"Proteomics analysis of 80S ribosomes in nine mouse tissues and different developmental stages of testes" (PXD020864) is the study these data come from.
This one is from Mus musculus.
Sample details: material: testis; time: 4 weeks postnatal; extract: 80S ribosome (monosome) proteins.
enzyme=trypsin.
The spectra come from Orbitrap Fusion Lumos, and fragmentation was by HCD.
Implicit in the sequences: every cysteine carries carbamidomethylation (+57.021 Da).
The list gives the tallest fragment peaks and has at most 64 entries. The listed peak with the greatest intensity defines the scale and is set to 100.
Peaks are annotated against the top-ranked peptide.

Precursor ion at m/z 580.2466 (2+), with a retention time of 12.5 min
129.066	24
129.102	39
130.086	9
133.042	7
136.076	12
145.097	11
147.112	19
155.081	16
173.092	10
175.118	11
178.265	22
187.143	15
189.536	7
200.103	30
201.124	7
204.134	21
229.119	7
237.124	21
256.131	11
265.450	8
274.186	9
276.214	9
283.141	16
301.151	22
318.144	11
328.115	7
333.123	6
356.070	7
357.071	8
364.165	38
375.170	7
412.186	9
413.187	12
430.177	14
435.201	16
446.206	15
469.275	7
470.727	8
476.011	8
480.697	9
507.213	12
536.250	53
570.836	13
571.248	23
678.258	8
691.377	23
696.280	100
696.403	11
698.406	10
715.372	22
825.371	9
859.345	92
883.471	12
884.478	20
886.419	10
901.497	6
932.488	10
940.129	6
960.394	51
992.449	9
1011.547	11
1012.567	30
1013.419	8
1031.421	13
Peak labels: 147.112 y1 +K; 204.134 y2 +G; 364.165 y3 +C; 435.201 y4 +A; 536.250 y5 +T; 696.280 y6 +C; 859.345 y7 +Y; 430.177 y7²⁺; 960.394 y8 +T; 480.697 y8²⁺; 1031.421 y9 +A; 129.066 b2 +GA; 200.103 b3 +A; 301.151 b4 +T; 129.102 y1-H2O; 130.086 y1-NH3; 678.258 y6-H2O; 1013.419 y9-H2O; 507.213 y9-H2O²⁺; 283.141 b4-H2O; 446.206 b5-H2O; 571.248 parent-H2O²⁺; 145.097 internal AT-CO; 155.081 internal AT-H2O; 173.092 internal AT; 333.123 internal CTA; 133.042 imm C(cam); 136.076 imm Y
Peptide matches:
1) GAATYCTACGK, confident
Elemental formula: C46H74N14O17S2; Calculated monoisotopic mass: 1158.4798 Da; Precursor error: -1.0 ppm; Intensity explained: 63%; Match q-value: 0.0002; Measured neutral mass: 1158.479 Da; Order not shown by the fragments: G1-A2